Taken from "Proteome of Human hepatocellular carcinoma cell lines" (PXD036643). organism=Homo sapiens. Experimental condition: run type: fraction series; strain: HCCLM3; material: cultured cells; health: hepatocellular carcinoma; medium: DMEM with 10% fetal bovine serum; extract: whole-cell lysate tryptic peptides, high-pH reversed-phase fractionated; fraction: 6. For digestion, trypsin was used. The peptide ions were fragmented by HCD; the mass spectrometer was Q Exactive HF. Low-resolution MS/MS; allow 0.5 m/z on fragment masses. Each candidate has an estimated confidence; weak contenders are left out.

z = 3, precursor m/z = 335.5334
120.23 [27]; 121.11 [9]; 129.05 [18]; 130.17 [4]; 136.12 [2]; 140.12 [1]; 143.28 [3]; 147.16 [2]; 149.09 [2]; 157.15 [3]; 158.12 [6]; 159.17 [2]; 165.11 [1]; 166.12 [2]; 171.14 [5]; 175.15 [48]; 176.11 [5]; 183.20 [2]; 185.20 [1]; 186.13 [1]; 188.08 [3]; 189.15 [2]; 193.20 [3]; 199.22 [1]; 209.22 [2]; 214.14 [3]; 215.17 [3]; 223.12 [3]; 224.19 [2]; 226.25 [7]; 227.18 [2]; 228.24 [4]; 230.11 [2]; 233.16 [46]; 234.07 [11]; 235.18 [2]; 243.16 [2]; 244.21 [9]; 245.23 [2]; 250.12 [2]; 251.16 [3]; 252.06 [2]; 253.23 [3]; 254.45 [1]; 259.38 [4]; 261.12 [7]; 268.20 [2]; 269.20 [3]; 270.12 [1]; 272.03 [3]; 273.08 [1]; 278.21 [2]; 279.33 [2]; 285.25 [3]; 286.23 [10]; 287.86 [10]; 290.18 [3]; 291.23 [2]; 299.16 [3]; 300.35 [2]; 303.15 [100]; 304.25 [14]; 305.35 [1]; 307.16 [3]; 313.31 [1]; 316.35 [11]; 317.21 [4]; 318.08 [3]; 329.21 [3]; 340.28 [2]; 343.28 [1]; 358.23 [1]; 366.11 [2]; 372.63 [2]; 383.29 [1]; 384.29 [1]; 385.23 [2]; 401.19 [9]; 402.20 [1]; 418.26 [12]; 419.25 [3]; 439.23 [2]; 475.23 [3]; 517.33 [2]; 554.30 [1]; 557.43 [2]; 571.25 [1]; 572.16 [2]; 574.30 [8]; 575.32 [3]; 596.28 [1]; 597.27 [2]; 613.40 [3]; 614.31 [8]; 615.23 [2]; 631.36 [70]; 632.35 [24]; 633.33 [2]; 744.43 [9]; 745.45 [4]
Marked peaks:
ion	m/z
Imm-F	120.23
y1-H2O	157.15
y1-NH3	158.12
y1	175.15
a2	233.16
b2	261.12
y2-NH3	286.23
y5 2+	287.86
y2	303.15
y6 2+	316.35
y3-NH3	401.19
y3-NH3 isotope	402.20
y3	418.26
y3 isotope	419.25
y4	517.33
y5	574.30
y5 isotope	575.32
y6	631.36
y6 isotope	632.35
y7	744.43
y7 isotope	745.45
Top candidate: IFLGGVDKR
Reliability: 99%
Modified residues: none | Theoretical neutral mass: 1003.5815 Da | Share of listed intensity explained: 64% | Bonds covered: 7 of 8 | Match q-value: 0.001 | From protein: ADP/ATP translocase 2 (SLC25A5, P05141) | Location: 98-106 | Neutral mass: 1003.578 Da | Termini: one end was not made by the enzyme